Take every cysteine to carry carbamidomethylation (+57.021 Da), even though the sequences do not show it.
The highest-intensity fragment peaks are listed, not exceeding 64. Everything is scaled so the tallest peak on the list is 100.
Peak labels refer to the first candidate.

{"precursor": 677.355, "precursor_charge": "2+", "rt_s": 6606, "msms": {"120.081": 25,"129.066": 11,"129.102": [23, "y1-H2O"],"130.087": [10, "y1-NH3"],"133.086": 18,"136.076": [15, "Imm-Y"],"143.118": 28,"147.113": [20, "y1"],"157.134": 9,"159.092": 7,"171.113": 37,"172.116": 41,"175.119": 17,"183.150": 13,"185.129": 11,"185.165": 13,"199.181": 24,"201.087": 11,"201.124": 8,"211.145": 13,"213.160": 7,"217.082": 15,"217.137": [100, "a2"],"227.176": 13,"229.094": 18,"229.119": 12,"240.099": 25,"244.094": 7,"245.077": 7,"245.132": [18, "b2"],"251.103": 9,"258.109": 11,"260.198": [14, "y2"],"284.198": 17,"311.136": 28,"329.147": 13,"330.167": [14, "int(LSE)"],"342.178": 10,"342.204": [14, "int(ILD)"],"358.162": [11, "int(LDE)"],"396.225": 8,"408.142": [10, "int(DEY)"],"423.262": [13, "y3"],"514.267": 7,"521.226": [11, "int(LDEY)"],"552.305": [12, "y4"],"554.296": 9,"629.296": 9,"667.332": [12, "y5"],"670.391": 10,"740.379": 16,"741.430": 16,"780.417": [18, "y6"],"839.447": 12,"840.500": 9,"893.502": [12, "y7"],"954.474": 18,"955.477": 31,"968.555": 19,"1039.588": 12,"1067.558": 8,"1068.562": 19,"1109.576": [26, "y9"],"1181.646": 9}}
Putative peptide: MLSEILDEYIK (prob. 99%)
PTMs: none
Molecular formula: C61H100N12O20S
Share of listed intensity explained: 34%
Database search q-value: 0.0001
Source protein: Transcriptional regulator, TetR family (HMPREF0397_1745, D5REW0)
Species: Fusobacterium nucleatum
Observed mass: 1352.695 Da
Order not fixed by the main ion series: M1-L2, S3-E4
Likely interfering peptide: AVLLDVSAIMYR/2 at m/z 675.88, with 171.113: b2, 175.119: y1, 284.198: b3, 740.379: y6, 839.447: y7, 954.474: y8, 1067.558: y9

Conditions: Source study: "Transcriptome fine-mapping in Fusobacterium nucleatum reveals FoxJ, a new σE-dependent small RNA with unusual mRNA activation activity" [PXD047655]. The sample was taken from Fusobacterium nucleatum subsp. nucleatum ATCC 23726. The study maps transcript 5' and 3' ends in Fusobacterium nucleatum and characterises FoxJ, a sigma E-dependent small RNA. Proteomics compared cells overexpressing FoxJ from a plasmid with empty-plasmid controls, by analysis of an excised SDS gel band and by label-free total proteome analysis. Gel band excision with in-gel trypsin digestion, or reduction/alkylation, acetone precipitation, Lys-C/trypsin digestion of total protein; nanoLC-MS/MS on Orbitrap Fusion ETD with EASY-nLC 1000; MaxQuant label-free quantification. The sample: strain: ATCC 23726; material: cells; genome: NZ_CP028109.1. Proteins were cut into peptides with trypsin. Setup: Orbitrap Fusion, HCD.